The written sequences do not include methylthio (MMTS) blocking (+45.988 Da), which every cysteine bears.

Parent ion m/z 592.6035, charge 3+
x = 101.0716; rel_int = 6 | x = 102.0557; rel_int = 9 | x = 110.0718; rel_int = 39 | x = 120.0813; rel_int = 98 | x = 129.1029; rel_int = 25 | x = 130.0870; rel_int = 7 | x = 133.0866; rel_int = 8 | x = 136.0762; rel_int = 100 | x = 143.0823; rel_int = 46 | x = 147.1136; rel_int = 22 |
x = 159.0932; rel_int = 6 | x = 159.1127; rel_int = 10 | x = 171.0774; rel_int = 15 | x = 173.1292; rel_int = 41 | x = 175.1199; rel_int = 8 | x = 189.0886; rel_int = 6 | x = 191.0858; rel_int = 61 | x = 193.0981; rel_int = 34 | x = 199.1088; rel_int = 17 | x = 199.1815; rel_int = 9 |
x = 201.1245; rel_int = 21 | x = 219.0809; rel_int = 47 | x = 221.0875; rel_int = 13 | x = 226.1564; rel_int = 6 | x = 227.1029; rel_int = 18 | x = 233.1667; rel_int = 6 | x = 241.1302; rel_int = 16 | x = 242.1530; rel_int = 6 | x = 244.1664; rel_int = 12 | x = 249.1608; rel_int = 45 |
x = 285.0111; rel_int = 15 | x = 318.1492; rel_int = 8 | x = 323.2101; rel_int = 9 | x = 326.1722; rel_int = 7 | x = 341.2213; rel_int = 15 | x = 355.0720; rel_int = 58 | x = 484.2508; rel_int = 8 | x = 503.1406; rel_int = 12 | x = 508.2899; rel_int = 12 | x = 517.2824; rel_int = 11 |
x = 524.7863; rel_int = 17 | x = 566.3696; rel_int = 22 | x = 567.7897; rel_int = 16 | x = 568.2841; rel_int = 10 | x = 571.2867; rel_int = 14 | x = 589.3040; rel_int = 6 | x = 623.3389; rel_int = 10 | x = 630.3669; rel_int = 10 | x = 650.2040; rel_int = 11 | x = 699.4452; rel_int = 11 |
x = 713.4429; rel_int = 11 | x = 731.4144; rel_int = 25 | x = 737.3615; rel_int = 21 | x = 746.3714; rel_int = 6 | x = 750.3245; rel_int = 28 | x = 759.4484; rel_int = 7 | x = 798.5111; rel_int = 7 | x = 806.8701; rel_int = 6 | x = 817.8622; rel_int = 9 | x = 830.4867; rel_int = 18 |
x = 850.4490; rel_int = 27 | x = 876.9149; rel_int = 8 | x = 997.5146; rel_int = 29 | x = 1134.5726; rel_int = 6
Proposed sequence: YISCEHFINDSFVR
Probability: 99%
Mods: only the fixed ones
Molecular formula: C79H114N20O23S2
Error: +4.5 ppm
Intensity explained: 37%
Source protein: Ribonuclease Z (TRZ1, P36159)
Location: 597-610
Species: Saccharomyces cerevisiae
Precursor neutral mass: 1774.789 Da
Peak identities:
- imm E, 102.0557
- imm H, 110.0718
- imm F, 120.0813
- imm Y, 136.0762
- y1, 175.1199
- a2, 249.1608
- SCEH internal, 503.1406
- y4, 508.2899
- y9^2, 567.7897
- y6, 737.3615
- y12^2, 750.3245
- y13^2, 806.8701
- y7, 850.4490
- y8, 997.5146
- y9, 1134.5726

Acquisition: Sample origin: Saccharomyces cerevisiae. Experimental condition: material: mitochondria; method: Orbitrap Exploris 480, DDA positive mode. For digestion, trypsin was used.